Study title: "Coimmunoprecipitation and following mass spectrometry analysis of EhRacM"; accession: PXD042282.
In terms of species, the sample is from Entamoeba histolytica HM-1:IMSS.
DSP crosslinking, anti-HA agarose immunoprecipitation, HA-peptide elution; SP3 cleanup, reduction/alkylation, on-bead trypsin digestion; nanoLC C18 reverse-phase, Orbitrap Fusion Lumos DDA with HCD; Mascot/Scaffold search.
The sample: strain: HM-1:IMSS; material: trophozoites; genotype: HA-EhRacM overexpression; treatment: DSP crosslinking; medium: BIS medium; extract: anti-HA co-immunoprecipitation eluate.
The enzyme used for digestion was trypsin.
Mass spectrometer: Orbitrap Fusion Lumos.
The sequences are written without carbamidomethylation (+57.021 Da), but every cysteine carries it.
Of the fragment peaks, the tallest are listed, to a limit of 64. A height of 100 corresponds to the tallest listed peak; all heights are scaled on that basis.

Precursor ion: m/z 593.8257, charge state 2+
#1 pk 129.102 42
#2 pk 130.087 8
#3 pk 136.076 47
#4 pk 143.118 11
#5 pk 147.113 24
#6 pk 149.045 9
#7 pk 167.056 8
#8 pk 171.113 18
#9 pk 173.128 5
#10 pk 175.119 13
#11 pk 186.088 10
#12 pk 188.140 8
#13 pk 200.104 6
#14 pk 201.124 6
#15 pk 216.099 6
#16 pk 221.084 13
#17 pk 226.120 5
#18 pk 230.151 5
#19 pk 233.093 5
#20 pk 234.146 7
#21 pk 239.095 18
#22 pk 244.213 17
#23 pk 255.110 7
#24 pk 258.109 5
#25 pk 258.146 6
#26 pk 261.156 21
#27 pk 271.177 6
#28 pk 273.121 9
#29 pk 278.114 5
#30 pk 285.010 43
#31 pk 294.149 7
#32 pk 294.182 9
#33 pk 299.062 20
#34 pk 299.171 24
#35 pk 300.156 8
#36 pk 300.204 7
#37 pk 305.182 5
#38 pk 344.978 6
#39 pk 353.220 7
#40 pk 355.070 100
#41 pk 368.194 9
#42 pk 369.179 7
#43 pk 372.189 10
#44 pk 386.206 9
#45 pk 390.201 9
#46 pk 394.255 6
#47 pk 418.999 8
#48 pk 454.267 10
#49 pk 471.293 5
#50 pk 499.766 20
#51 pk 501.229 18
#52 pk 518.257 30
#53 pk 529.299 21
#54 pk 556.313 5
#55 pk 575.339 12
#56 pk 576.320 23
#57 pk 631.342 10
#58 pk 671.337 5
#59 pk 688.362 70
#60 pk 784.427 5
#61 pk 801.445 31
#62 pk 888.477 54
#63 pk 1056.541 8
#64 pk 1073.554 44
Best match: IGQSLGIQENK
P(correct): 0.99
Other candidates: none
Formula: C50H87N15O18
Theoretical neutral mass: 1185.6354 Da
Mass error: +1.3 ppm
Backbone bonds with an ion: 10 of 10
Protein: Ras GTPase-activating protein, putative (EHI_010720, C4LYV9)
Residues: 332-342
Organism: Entamoeba histolytica
Measured neutral mass: 1185.637 Da
Interpreted peaks: y6 (688.36); y8 (888.48); y10 (1073.55); y1-H2O (129.10); y7 (801.45); y4 (518.26); y1 (147.11); b3 (299.17); y2 (261.16); y9-H2O^2 (499.77); y4-NH3 (501.23); b2 (171.11); a2 (143.12); y5 (631.34); y3-H2O (372.19); int. GQ (186.09); int. GQS (273.12); b4 (386.21); b4-H2O (368.19); y3 (390.20); y1-NH3 (130.09); y10-NH3 (1056.54); int. GQS-H2O (255.11); b4-NH3 (369.18); int. SLG (258.15); int. SL (201.12); int. QS (216.10); a3 (271.18); int. SL-CO (173.13); y7-NH3 (784.43); b6 (556.31); y6-NH3 (671.34); int. QE (258.11)